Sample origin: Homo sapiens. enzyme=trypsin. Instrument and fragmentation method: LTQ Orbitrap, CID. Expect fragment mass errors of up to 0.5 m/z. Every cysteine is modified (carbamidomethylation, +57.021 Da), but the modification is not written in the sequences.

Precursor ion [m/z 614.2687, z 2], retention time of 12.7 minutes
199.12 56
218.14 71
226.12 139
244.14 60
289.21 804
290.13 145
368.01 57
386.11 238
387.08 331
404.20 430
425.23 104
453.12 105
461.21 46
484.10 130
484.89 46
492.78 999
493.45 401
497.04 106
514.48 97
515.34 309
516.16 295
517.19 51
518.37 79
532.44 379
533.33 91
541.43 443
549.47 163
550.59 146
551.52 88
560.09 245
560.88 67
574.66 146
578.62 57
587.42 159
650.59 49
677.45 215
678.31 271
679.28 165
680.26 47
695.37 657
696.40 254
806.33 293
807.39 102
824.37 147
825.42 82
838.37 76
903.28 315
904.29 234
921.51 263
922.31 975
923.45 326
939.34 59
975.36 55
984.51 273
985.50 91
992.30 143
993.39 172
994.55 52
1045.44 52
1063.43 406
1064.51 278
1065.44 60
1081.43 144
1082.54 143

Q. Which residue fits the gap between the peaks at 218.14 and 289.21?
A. The spacing comes out at 71.07. That corresponds to alanine (A), residue mass 71.04.

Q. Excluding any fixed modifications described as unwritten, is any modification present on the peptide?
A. No modifications to list.

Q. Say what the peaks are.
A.
- 492.78: y8^2
- 289.21: y3
- 695.37: y6
- 541.43: b9^2 or y9-18^2
- 404.20: b3 or y4
- 1063.43: b9-18
- 532.44: y5
- 387.08: b3-17
- 515.34: b4-18 or y5-17
- 806.33: b6-18
- 1064.51: b9-18 M+1
- 984.51: y8
- 678.31: b5-18 or y6-17
- 921.51: b7-18
- 386.11: b3-18
- 677.45: y6-18
- 993.39: b8-17
- 824.37: y7 or b6
- 1081.43: b9
- 992.30: b8-18
- 226.12: b2-18
- 985.50: y8 M+1
- 218.14: y2
- 244.14: b2
- 939.34: b7
- 994.55: b8-17 M+1

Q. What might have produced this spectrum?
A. QDCEYKDAAK, 99%

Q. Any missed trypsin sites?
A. 1: after K6.

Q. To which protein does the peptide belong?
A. Kininogen-1 (KNG1, P01042), residues 92 to 101.

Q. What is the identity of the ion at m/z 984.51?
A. You are looking at y8 at m/z 984.51, which corresponds to the last 8 residues (CEYKDAAK), charge 1+.

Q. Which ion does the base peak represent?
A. It is y8^2 at m/z 492.78: the last 8 residues (CEYKDAAK), charge 2+.